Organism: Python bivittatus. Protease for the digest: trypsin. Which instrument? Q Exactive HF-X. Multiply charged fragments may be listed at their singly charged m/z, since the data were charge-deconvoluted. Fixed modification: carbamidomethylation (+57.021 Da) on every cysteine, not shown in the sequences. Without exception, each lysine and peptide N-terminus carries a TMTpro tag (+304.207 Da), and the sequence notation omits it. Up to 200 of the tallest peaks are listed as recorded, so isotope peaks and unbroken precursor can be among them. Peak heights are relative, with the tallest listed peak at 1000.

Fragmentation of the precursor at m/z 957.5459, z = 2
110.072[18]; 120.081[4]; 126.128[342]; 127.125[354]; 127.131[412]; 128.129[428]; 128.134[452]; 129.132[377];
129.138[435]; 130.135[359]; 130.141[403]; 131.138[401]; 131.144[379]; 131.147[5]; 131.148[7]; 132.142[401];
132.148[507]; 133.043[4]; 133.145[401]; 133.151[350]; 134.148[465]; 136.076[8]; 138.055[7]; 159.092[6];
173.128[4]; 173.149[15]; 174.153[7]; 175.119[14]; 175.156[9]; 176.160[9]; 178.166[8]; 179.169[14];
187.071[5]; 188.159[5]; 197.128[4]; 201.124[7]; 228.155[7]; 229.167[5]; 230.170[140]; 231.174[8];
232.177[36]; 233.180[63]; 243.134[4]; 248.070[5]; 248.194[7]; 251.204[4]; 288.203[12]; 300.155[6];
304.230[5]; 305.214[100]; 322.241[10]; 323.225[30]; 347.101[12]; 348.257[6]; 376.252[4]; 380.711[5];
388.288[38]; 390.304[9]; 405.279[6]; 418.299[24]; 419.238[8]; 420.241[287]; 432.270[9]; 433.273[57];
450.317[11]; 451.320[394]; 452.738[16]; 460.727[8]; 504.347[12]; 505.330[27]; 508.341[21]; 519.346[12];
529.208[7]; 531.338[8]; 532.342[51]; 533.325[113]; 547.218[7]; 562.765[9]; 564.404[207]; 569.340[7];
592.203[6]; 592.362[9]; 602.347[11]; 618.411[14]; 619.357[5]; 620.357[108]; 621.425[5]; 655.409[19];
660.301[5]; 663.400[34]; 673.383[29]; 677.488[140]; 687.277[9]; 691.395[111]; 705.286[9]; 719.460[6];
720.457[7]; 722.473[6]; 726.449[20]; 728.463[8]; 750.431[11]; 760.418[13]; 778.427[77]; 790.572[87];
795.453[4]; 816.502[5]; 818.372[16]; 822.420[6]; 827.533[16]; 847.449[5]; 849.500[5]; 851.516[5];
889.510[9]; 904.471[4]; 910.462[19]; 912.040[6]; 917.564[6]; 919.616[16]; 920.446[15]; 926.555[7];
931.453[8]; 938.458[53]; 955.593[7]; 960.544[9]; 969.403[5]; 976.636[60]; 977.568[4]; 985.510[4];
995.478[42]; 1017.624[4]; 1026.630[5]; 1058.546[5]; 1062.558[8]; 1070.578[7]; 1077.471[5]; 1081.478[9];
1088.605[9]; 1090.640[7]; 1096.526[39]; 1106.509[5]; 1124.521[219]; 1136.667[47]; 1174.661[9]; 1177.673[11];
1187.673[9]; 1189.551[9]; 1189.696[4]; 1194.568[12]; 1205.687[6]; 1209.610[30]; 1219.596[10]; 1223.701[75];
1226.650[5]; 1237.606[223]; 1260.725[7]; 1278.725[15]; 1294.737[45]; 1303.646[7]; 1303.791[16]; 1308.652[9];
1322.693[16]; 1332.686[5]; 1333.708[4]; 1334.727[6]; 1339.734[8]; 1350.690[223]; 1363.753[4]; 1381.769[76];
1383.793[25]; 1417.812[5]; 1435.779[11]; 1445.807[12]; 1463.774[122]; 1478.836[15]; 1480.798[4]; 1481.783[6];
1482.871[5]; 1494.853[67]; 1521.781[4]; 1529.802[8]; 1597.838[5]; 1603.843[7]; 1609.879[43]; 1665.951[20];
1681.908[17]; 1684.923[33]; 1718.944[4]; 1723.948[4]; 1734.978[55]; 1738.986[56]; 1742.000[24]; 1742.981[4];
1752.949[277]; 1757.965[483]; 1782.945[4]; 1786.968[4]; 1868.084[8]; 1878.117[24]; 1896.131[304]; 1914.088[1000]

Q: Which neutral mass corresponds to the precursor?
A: M = (m/z − 1.00728) × 2 = 1913.077 Da.

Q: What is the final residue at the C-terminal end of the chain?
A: It is lysine (K).

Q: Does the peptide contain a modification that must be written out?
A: No modifications to list.

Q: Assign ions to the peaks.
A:
y1 +K	451.32
y2 +L	564.40
y3 +L	677.49
y4 +L	790.57
y5 +E	919.62
y6 +G	976.64
y7 +C	1136.67
y8 +S	1223.70
y9 +A	1294.74
y10 +S	1381.77
y11 +I	1494.85
b1 +D	420.24
b2 +I	533.33
b3 +S	620.36
b4 +A	691.40
b5 +S	778.43
b6 +C	938.46
b7 +G	995.48
b8 +E	1124.52
b9 +L	1237.61
b10 +L	1350.69
b11 +L	1463.77
y8-H2O	1205.69
y10-H2O	1363.75
b3-H2O	602.35
b4-H2O	673.38
b5-H2O	760.42
b6-H2O	920.45
b8-H2O	1106.51
b9-H2O	1219.60
b10-H2O	1332.69
a2	505.33
a3	592.36
a4	663.40
a5	750.43
a6	910.46
a8	1096.53
a9	1209.61
a10	1322.69
a11	1435.78
p	1914.09
internal-IS-CO	173.13
internal-GE	187.07
internal-IS	201.12
internal-EL	243.13
internal-SC	248.07
internal-GEL	300.16
internal-CGE	347.10
immonium C(cam)	133.04
tag ion	305.21
reporter	126.13
reporter	127.13
reporter	127.13
reporter	128.13
reporter	128.13
reporter	129.13
reporter	129.14
reporter	130.14
reporter	130.14
reporter	131.14
reporter	131.14
reporter	131.15
reporter	131.15
reporter	132.14
reporter	132.15
reporter	133.15
reporter	133.15
reporter	134.15

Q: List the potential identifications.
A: DISASCGELLLK (confidence 0.99)

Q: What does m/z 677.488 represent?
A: At m/z 677.488: y3, corresponding to the last 3 residues (LLK), charge 1+.

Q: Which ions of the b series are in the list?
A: b1, b2, b3, b4, b5, b6, b7, b8, b9, b10 and b11.